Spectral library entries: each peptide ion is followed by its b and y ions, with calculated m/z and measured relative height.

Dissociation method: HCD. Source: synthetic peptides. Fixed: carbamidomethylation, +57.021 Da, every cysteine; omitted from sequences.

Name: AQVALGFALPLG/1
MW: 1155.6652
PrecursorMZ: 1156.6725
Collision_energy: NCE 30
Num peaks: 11
189.123 4 y2
200.103 36 b2
286.176 80 y3
299.171 52 b3
370.208 58 b4
399.260 18 y4
483.293 36 b5
540.314 29 b6
687.382 64 b7
758.420 100 b8
871.504 22 b9

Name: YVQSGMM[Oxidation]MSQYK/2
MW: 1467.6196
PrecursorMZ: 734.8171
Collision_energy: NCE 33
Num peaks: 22
147.113 39 y1
263.139 84 b2
310.176 70 y2
391.198 36 b3
402.175 4 y6(2+)
438.235 24 y3
467.695 5 y7(2+)
496.206 2 y8(2+)
525.267 80 y4
535.251 1 b5
539.722 5 y9(2+)
603.751 8 y10(2+)
656.307 61 y5
666.292 2 b6
803.343 47 y6
813.327 2 b7
934.383 15 y7
944.367 2 b8
991.405 54 y8
1078.437 100 y9
1206.495 36 y10
1305.564 4 y11

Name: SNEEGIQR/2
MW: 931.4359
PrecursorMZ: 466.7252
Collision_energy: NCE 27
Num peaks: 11
175.119 24 y1
202.082 49 b2
303.178 28 y2
331.125 14 b3
416.262 9 y3
423.209 2 y7(2+)
460.167 2 b4
473.283 100 y4
602.326 56 y5
731.368 71 y6
845.411 1 y7

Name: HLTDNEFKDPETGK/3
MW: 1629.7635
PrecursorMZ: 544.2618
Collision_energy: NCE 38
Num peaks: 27
147.113 19 y1
204.134 27 y2
251.150 70 b2
266.142 2 y5(2+)
305.182 53 y3
352.198 8 b3
355.659 1 b6(2+)
387.703 3 y7(2+)
434.225 8 y4
461.237 3 y8(2+)
467.225 20 b4
531.277 100 y5
550.754 10 b9(2+)
581.268 23 b5
582.780 2 y10(2+)
599.280 2 b10(2+)
640.294 2 y11(2+)
646.304 23 y6
663.802 1 b11(2+)
690.818 3 y12(2+)
710.310 28 b6
747.360 1 y13(2+)
774.399 15 y7
857.379 8 b7
921.468 7 y8
1050.510 1 y9
1100.501 1 b9

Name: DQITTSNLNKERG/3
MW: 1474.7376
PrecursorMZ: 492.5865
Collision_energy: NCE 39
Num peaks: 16
232.140 21 y2
244.093 100 b2
358.706 8 y6(2+)
361.183 18 y3
415.728 10 y7(2+)
459.244 45 y8(2+)
489.278 25 y4
509.767 34 y9(2+)
560.291 43 y10(2+)
603.321 60 y5
616.833 9 y11(2+)
716.405 32 y6
830.448 32 y7
917.480 47 y8
1018.528 26 y9
1119.575 15 y10

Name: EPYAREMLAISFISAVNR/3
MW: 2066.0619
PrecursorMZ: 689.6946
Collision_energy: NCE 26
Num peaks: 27
175.119 5 y1
289.162 5 y2
330.195 5 y6(2+)
388.230 14 y3
403.730 3 y7(2+)
447.246 1 y8(2+)
459.267 26 y4
495.739 3 b8(2+)
503.788 2 y9(2+)
531.258 13 b9(2+)
546.299 100 y5
587.800 5 b10(2+)
631.316 11 b11(2+)
659.383 60 y6
661.368 3 y12(2+)
704.850 5 b12(2+)
761.392 3 b13(2+)
806.452 35 y7
893.484 61 y8
920.991 4 y16(2+)
990.471 3 b8
1006.568 9 y9
1061.508 18 b9
1077.605 3 y10
1174.593 6 b10
1261.625 4 b11
1408.693 1 b12

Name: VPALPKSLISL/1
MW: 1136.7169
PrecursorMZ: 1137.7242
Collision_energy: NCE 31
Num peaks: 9
268.166 19 b3
381.250 20 b4
606.397 17 b6
693.429 33 b7
757.482 100 y7
806.513 55 b8
919.598 75 b9
1006.630 20 b10
1038.656 19 y10

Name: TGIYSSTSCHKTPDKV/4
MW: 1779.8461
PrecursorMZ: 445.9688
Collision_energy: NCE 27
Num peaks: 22
118.086 11 y1
159.076 37 b2
246.181 17 y2
272.160 35 b3
357.847 4 y9(3+)
361.208 7 y3
391.529 10 y10(3+)
412.735 6 y7(2+)
420.540 4 y11(3+)
435.224 11 b4
449.550 5 y12(3+)
458.261 37 y4
492.750 21 y8(2+)
503.905 28 y13(3+)
536.266 68 y9(2+)
559.309 16 y5
586.790 74 y10(2+)
630.306 81 y11(2+)
673.822 100 y12(2+)
687.404 8 y6
755.354 66 y13(2+)
824.462 10 y7